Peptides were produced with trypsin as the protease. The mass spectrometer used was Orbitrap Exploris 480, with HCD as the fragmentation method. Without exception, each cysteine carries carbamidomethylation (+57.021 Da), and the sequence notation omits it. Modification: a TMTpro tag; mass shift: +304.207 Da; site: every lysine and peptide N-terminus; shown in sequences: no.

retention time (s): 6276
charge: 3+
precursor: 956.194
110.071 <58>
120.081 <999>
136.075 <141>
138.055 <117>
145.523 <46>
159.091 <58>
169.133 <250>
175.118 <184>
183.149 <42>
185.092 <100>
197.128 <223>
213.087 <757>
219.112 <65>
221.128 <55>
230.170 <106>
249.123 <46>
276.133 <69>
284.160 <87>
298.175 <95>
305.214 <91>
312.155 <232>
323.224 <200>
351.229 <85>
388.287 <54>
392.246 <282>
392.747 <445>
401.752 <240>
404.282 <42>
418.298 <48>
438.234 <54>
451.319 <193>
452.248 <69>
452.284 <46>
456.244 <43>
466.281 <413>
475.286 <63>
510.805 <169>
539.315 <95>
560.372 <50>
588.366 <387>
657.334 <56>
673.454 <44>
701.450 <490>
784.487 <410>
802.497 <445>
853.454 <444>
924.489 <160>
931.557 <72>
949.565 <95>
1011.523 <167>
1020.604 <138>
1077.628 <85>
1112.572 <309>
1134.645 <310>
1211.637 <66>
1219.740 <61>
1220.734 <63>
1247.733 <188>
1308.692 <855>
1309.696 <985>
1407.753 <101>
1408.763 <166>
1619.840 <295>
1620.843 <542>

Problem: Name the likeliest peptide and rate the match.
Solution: SPVLTFAGGLPDVPVTSAPVTAFYR (prob. 99%)

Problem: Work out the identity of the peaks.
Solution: 175.118 = y1 +R, 657.334 = y5, 853.454 = y7 +PV, 924.489 = y8 +A, 1011.523 = y9 +S, 1112.572 = y10 +T, 1211.637 = y11 +V, 1308.692 = y12 +P, 1407.753 = y13 +V, 1619.840 = y15 +PD, 392.246 = b1 +S, 588.366 = b3 +PV, 701.450 = b4 +L, 802.497 = b5 +T, 949.565 = b6 +F, 1020.604 = b7 +A, 1077.628 = b8 +G, 1134.645 = b9 +G, 1247.733 = b10 +L, 784.487 = b5-H2O, 931.557 = b6-H2O, 560.372 = a3, 673.454 = a4, 1219.740 = a10, 169.133 = internal PV-CO, 185.092 = internal PD-CO, 197.128 = internal PV, 213.087 = internal PD, 219.112 = internal FA, 221.128 = internal TF-CO, 249.123 = internal TF, 276.133 = internal FAG, 298.175 = internal PVT, 312.155 = internal PDV, 456.244 = internal PVTSA, 120.081 = imm(F), 136.075 = imm(Y), 305.214 = whole tag, 1220.734 = a10 isotope, 1309.696 = y12 isotope, 1408.763 = y13 isotope, 1620.843 = y15 isotope

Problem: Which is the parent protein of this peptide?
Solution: Growth arrest-specific protein 6 (GAS6, Q14393), residues 617 to 641.

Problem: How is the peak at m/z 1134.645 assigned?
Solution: The peak at m/z 1134.645 comes from b9, that is, the first 9 residues (SPVLTFAGG), charge 1+.

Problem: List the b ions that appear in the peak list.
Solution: b1, b3, b4, b5, b6, b7, b8, b9 and b10.

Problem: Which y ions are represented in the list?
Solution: y1, y5, y7, y8, y9, y10, y11, y12, y13 and y15.